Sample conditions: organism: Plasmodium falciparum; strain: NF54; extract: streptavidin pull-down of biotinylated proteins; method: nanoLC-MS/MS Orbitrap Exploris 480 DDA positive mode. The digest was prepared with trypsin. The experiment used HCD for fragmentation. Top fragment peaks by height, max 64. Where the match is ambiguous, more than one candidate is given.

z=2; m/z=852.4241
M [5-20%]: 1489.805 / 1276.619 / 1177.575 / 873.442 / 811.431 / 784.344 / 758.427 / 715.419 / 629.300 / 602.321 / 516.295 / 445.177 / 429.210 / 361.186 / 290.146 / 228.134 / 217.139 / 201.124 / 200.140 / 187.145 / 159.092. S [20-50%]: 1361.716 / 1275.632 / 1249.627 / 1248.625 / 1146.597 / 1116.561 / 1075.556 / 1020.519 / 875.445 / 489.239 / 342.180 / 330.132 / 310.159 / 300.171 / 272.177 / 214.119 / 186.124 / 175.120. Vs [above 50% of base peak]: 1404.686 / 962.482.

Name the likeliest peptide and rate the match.
LWEEAISC(cam)LIQADR (confidence 99%)

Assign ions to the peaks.
159.092 Imm-W, 175.120 y1+, 201.124 internal IS, 272.177 a2+, 290.146 y2+, 300.171 b2+, 330.132 internal EEA, 361.186 y3+, 429.210 b3+, 445.177 internal WEE, 489.239 y4+, 602.321 y5+, 629.300 b5+, 715.419 y6+, 875.445 y7+, 962.482 y8+, 1075.556 y9+, 1146.597 y10+, 1275.632 y11+, 1404.686 y12+
Another precursor seems to contribute: NVQIDIFDIENINR/2 at m/z 851.95, with 214.119 b2+, 342.180 b3+, 873.442 y7+, 1020.519 y8+, 1248.625 y10+, 1361.716 y11+